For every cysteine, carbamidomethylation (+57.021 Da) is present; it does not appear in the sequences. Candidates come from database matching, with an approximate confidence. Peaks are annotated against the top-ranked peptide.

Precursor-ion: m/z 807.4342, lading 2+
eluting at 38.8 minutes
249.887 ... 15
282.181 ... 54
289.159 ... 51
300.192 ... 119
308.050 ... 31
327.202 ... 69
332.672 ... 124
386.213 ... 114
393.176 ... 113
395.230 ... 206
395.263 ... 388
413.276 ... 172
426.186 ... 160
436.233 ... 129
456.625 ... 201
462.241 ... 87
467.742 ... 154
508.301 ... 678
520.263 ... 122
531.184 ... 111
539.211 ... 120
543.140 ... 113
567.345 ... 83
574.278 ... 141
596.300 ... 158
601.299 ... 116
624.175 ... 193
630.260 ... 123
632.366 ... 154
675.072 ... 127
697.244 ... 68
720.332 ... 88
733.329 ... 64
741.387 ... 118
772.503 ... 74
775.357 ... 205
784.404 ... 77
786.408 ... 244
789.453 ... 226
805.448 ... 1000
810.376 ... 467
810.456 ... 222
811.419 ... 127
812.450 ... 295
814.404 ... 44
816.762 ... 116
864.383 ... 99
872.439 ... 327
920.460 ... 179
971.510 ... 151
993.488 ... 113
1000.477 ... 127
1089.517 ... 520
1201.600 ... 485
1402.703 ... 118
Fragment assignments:
m/z 508.301: y4
m/z 1201.600: y10
m/z 395.263: b4-H2O
m/z 872.439: y7
m/z 413.276: b4
m/z 300.192: b3
m/z 601.299: y10 2+
m/z 282.181: b3-H2O
Plausible peptides:
- IVSLLSESYNPHVR: 0.90
PTMs: none; Chemical formula: C72H116N20O22; Monoisotopic mass: 1612.8573 Da; Share of listed intensity explained: 23%; Backbone bonds with an ion: 4 of 13; Measured neutral mass: 1612.854 Da

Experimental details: Species sampled: Arabidopsis thaliana. Experimental condition: extract: IgG bead affinity purification, in-gel tryptic digest. Enzyme used for proteolysis: trypsin. Which instrument? maXis.